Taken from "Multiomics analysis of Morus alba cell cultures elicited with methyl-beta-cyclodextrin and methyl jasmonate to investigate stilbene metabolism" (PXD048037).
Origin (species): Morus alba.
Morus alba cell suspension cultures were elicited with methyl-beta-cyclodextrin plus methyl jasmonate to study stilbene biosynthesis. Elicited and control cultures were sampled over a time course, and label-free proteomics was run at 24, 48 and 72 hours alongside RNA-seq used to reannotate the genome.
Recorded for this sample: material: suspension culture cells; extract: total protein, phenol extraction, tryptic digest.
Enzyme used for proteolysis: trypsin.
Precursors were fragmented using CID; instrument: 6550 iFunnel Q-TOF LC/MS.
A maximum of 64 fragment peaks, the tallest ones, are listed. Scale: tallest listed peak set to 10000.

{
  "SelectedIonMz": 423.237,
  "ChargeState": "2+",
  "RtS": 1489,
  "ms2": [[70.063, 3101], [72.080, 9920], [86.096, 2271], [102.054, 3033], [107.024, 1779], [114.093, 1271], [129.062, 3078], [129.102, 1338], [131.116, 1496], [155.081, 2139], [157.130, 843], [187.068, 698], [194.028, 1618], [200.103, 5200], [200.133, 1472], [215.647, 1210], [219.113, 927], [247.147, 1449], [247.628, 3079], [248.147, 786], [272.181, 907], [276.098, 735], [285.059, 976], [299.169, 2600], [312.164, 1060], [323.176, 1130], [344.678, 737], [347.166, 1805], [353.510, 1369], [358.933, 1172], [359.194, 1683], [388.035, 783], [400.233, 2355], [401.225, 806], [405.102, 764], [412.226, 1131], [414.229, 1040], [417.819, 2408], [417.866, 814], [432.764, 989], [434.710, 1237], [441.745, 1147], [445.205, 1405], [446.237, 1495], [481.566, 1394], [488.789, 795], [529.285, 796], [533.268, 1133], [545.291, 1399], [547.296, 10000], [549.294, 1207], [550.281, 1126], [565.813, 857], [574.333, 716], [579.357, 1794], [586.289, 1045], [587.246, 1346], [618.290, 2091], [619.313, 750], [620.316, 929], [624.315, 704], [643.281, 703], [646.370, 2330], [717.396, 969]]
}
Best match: AGAVFPQR - good
PTMs: none
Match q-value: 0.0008
Protein match: E2 ubiquitin-conjugating enzyme (L484_007261, W9RCE6)
Protein positions: 133-140
Fragment ions: 400.23 y3 +PQR | 547.30 y4 +F | 646.37 y5 +V | 717.40 y6 +A | 200.10 b3 +AGA | 299.17 b4 +V | 446.24 b5 +F | 529.29 y4-H2O | 414.23 precursor-H2O++ | 70.06 imm P | 72.08 imm V